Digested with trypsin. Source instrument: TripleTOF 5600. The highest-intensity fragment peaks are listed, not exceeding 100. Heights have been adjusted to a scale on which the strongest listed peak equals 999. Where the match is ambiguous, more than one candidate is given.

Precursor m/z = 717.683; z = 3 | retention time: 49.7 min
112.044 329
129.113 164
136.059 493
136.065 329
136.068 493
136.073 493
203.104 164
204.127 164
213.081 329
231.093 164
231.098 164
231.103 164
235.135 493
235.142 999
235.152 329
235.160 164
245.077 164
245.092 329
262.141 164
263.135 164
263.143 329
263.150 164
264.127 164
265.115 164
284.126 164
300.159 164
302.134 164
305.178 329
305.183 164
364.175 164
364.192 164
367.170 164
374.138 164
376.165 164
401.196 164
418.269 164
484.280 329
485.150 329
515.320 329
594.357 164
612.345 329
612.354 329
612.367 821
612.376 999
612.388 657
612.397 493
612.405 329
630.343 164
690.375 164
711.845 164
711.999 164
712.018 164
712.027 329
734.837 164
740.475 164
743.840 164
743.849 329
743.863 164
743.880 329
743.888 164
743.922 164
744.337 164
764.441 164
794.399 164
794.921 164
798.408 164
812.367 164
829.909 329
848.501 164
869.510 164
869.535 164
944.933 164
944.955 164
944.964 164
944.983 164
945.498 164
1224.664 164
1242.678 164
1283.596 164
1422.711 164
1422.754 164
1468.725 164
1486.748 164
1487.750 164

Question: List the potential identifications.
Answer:
- VYTEATPM[+15.9949]EEDEKPPLTGK: firm

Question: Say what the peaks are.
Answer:
305.18 y3
418.27 y4
515.32 y5
612.38 y6
740.48 y7
869.51 y8
1486.75 y13
743.86 y13²⁺
794.40 y14²⁺
829.91 y15²⁺
944.96 y17²⁺
263.14 b2
364.19 b3
594.36 y6-H2O
1468.73 y13-H2O
235.14 a2
712.00 p-NH3³⁺
374.14 internal PM[+15.9949]E
136.07 imm Y
1487.75 y13+i